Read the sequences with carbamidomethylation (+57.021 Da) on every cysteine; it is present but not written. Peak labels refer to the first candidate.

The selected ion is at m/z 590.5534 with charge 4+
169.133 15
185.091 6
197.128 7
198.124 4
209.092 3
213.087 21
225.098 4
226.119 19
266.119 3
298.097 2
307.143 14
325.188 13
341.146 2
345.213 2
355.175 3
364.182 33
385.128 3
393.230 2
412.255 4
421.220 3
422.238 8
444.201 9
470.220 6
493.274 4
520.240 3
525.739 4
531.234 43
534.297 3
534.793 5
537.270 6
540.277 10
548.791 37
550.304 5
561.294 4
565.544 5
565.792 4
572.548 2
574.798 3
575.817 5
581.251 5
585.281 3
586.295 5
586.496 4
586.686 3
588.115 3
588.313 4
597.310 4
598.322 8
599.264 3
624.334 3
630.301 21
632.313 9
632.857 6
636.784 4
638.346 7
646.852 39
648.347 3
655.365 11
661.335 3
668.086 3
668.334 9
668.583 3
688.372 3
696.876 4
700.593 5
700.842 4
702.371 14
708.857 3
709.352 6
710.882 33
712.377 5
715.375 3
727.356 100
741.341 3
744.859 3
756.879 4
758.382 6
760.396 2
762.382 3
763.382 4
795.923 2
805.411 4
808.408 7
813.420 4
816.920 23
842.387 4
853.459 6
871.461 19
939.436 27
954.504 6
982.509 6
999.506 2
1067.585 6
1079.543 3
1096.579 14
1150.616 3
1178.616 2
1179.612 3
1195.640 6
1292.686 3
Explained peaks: y2 +CK (307.143), y3 +H (444.201), y4 +S (531.234), y4^2+ (266.119), y5 +V (630.301), y6 +P (727.356), y6^2+ (364.182), y7 +D (842.387), y8 +P (939.436), y8^2+ (470.220), y11^2+ +PVQ (632.313), y13^2+ +PQ (744.859), b6 (758.382), b7 +L (871.461), b9 +PQ (1096.579), b9^2+ (548.791), b10^2+ +P (597.310), b11 +V (1292.686), b11^2+ (646.852), b12^2+ +Q (710.882), b14^2+ +PD (816.920), y6-18 (709.352), y6-18^2+ (355.175), y9-17^2+ (525.739), b3-18 (341.146), b7-18 (853.459), b9-17 (1079.543), b9-17^2+ (540.277), b10-18^2+ (588.313), b11-17^2+ (638.346), b12-17^2+ (702.371), b14-17^2+ (808.408), precursor-17^4+ (586.295), int PV-28 (169.133), int PD-28 (185.091), int PV (197.128), int PQ-28 (198.124), int PD (213.087), int SH (225.098), int PQ (226.119), int HC (298.097), int QPV (325.188), int SHC (385.128), int PVSH (421.220), int PQPV (422.238), int PVQPD (537.270), int PVSHC (581.251)
Leading candidate: (+43.01)-VESRDKLPQPVQPDPVSHCK
Certainty: 0.99
Close rivals: none in contention
Share of listed intensity explained: 75%; Bonds covered: 12 of 19; Organism: Homo sapiens; Stretches of unproven order: V1-K6, P8-Q9, C19-K20

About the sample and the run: Organism of origin: Homo sapiens. Proteolysis was carried out with trypsin. Fragmentation technique: HCD.